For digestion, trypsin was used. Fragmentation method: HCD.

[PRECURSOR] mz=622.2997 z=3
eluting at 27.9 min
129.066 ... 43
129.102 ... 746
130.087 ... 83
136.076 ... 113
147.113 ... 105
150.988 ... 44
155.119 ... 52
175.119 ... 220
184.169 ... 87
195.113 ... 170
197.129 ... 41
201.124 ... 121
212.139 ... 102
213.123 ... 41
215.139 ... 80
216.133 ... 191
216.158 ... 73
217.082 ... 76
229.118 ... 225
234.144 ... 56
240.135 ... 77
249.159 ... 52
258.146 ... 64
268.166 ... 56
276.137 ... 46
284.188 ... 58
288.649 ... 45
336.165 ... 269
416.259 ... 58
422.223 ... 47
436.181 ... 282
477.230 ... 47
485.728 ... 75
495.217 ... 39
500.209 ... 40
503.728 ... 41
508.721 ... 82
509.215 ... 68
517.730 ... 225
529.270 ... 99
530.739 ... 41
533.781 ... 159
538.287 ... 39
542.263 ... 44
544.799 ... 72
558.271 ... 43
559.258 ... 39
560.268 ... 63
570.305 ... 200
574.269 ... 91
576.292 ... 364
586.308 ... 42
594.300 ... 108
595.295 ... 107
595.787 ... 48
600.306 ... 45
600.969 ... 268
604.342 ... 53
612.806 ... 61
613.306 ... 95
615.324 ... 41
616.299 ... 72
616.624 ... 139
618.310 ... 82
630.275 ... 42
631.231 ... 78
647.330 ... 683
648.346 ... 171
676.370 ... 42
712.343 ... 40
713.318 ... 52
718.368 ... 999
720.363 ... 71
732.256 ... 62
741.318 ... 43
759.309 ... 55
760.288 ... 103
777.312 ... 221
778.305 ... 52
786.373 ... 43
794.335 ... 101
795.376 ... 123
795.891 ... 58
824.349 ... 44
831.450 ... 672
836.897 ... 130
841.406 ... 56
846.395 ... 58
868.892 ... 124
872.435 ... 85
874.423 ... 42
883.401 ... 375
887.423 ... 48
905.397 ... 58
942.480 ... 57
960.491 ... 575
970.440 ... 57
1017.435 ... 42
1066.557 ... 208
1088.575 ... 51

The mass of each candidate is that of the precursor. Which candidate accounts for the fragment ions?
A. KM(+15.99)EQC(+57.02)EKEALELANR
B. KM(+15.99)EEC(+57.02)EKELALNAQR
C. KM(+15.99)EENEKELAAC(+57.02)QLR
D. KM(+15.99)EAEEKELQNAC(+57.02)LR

Candidate C.

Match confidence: 0.99
Ion assignments: y1 at 175.119; b2-64 at 212.139; internal EK-18 at 240.135; internal EK at 258.146; b2 at 276.137; y4^2 at 288.649; y3 at 416.259; b8-18^2 at 508.721; b8-17^2 at 509.215; b8^2 at 517.730; y9^2 at 544.799; y4-17 at 559.258; b9^2 at 574.269; y4 at 576.292; y10-18^2 at 600.306; prec-64^3 at 600.969; prec-18^3 at 616.299; prec-17^3 at 616.624; b5-17 at 631.231; y5 at 647.330; y6 at 718.368; b6-18 at 759.309; b6-17 at 760.288; b6 at 777.312; y13-18^2 at 786.373; y13^2 at 795.376; y7 at 831.450; b14-18^2 at 836.897; b7-64 at 841.406; y14^2 at 868.892; b7 at 905.397; y8-18 at 942.480; y8 at 960.491; b8-64 at 970.440; b8-17 at 1017.435; y9 at 1088.575